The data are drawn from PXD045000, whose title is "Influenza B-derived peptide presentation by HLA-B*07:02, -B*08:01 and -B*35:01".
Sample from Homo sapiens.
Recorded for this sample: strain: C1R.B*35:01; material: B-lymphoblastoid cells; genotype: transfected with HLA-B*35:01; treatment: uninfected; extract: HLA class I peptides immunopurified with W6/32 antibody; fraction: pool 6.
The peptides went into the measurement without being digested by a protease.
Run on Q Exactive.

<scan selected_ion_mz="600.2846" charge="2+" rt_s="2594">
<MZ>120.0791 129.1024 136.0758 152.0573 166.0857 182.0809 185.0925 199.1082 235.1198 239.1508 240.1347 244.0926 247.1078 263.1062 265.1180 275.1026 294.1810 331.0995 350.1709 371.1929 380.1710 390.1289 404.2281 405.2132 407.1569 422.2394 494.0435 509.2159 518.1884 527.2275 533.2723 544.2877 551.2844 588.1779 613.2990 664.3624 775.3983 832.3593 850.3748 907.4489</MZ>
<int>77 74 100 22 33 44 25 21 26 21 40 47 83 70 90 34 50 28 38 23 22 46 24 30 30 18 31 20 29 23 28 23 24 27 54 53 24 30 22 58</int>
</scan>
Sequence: EYDQLEQKF
Certainty: very strong
Alternatives: none
Modifications: none; Chemical formula: C54H78N12O19; Calculated monoisotopic mass: 1198.5506 Da; Matched intensity: 52%; Cleavages seen: 6 of 8; Source protein: Filamin-A-interacting protein 1 (FILIP1, Q7Z7B0); Species: Homo sapiens; Neutral mass: 1198.555 Da; Order not fixed by the main ion series: E1-Y2, D3-Q4
Fragment ions:
y1 166.0857
y2 294.1810
y3 422.2394
y4 551.2844
y5 664.3624
y7 907.4489
y3-H2O 404.2281
y3-NH3 405.2132
y4-H2O 533.2723
y6-NH3 775.3983
b2-H2O 275.1026
b3-H2O 390.1289
b4-H2O 518.1884
a2 265.1180
int(DQ) 244.0926
int(QLE) 371.1929
int(YDQ) 407.1569
imm(F) 120.0791
imm(Y) 136.0758